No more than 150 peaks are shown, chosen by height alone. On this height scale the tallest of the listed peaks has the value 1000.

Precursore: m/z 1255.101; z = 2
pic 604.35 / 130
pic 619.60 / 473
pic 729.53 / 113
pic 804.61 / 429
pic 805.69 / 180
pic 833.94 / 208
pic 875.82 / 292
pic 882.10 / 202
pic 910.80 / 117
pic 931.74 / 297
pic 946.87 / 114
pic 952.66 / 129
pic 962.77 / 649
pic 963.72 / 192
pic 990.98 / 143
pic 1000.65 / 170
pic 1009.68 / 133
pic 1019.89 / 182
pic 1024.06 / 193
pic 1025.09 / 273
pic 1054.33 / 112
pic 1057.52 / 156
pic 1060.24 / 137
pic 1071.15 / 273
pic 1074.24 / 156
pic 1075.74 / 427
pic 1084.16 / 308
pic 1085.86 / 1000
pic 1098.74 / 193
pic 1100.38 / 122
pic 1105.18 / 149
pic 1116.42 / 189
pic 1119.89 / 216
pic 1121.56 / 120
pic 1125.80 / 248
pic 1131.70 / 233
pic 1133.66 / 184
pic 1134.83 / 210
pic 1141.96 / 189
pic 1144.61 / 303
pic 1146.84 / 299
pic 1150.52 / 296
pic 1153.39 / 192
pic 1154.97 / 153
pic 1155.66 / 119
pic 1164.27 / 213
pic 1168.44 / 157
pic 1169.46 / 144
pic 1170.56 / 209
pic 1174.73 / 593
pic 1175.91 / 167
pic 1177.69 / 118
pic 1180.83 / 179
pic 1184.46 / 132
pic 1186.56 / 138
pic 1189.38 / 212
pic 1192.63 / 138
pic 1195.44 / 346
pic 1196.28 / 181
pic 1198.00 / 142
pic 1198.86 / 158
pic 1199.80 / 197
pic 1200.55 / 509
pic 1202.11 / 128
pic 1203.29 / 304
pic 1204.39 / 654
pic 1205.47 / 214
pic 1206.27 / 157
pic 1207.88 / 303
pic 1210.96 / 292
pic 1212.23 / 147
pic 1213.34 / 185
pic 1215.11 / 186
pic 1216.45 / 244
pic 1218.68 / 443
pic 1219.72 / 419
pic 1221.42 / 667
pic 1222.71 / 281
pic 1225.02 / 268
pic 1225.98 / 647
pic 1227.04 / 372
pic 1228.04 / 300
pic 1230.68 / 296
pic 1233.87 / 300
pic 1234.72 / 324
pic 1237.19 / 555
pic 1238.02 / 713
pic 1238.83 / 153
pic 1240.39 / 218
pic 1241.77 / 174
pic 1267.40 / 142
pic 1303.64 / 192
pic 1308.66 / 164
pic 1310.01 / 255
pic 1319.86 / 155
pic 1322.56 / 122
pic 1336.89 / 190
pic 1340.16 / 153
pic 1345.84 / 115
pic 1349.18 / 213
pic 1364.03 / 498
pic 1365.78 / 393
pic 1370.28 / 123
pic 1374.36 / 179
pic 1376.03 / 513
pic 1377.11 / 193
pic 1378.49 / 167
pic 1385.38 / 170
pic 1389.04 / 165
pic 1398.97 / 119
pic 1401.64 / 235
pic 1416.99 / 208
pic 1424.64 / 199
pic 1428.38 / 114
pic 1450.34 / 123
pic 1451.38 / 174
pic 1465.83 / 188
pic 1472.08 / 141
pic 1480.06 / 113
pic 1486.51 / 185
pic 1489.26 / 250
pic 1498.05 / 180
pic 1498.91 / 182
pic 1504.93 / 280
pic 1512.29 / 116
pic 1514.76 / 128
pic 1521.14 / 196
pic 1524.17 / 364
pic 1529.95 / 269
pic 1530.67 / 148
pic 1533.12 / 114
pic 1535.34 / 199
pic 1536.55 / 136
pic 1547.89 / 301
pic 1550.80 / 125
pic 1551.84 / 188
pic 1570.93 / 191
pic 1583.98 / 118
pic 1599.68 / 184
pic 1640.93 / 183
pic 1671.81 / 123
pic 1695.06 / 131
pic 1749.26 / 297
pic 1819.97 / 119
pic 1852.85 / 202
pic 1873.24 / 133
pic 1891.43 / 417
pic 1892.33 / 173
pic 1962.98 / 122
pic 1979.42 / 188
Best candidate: DGSGTIDDMELQTALSAGQPFSLR (probable, 90%)
Modified residues: none
Molecular formula: C105H169N29O40S
Share of listed intensity explained: 16%
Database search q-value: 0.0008
Protein: EF-hand domain-containing protein (SELMODRAFT_58941, D8RZA0)
Observed mass: 2508.187 Da
Order not shown by the fragments: G2-D8, M9-L11, Q12-T13, G18-Q19, P20-R24
Ion assignments: y5 = 619.60; y7 = 804.61; y7+i = 805.69; y8 = 875.82; y9 = 962.77; y9+i = 963.72; y10 = 1075.74; b11 = 1134.83; y11 = 1146.84; y23^2 = 1198.00; b13-H2O = 1345.84; b13 = 1364.03; y13 = 1376.03; y13+i = 1377.11; b15-H2O = 1529.95; b15 = 1547.89; y16 = 1749.26

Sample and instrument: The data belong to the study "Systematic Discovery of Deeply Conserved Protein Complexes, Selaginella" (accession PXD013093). Species sampled: Selaginella moellendorffii. Sample conditions: run type: fraction series; material: green tissue; extract: native protein extract, size exclusion chromatography; fraction: SEC fraction 04. Protein digestion was performed with trypsin. Note that the instrument was Orbitrap Fusion Lumos. Fragment tolerance: 0.5 m/z.